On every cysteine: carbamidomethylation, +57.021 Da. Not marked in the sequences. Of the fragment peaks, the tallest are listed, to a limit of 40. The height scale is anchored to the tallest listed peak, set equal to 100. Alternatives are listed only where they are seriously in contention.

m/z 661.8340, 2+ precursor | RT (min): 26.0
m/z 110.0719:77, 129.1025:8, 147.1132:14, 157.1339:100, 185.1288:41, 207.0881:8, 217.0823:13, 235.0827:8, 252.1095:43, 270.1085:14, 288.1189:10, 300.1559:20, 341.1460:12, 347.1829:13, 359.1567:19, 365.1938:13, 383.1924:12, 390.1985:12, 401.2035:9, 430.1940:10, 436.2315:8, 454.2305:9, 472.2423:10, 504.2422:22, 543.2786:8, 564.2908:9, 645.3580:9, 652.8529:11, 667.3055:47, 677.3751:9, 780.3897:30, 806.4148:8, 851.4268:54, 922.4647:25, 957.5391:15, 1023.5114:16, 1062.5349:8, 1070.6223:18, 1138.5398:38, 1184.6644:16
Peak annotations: 147.1132 (y1 +K), 390.1985 (y3 +NE), 504.2422 (y4 +N), 667.3055 (y5 +Y), 780.3897 (y6 +I), 851.4268 (y7 +A), 922.4647 (y8 +A), 1023.5114 (y9 +T), 1138.5398 (y10 +D), 185.1288 (b2 +AI), 300.1559 (b3 +D), 401.2035 (b4 +T), 472.2423 (b5 +A), 543.2786 (b6 +A), 129.1025 (y1-18), 383.1924 (b4-18), 454.2305 (b5-18), 157.1339 (a2), 217.0823 (DT internal), 270.1085 (DTA-18 internal), 288.1189 (DTA internal), 359.1567 (DTAA internal)
Best match: AIDTAAIYNNEK (confident)
Modified residues: none
Elemental formula: C57H91N15O21
Calculated monoisotopic mass: 1321.6514 Da
Matched intensity: 65%
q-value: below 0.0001
Protein: 2,5-didehydrogluconate reductase DkgA (dkgA, A0A6L9JIA6)
Protein positions: 44-55
Protein's organism: Photorhabdus laumondii
Neutral mass: 1321.653 Da
Order taken from the database: A1-I2, N10-E11
Probably co-isolated: HNLAQIEQQIK (2+), giving 252.1095 (b2), 365.1938 (b3), 436.2315 (b4), 564.2908 (b5), 645.3580 (y5), 677.3751 (b6), 806.4148 (b7), 957.5391 (y8), 1062.5349 (b9), 1070.6223 (y9), 1184.6644 (y10)

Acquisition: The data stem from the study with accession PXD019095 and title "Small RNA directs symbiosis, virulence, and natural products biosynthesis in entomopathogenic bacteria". The analysed material came from Photorhabdus laumondii. The protease used was trypsin. Source instrument: Q Exactive.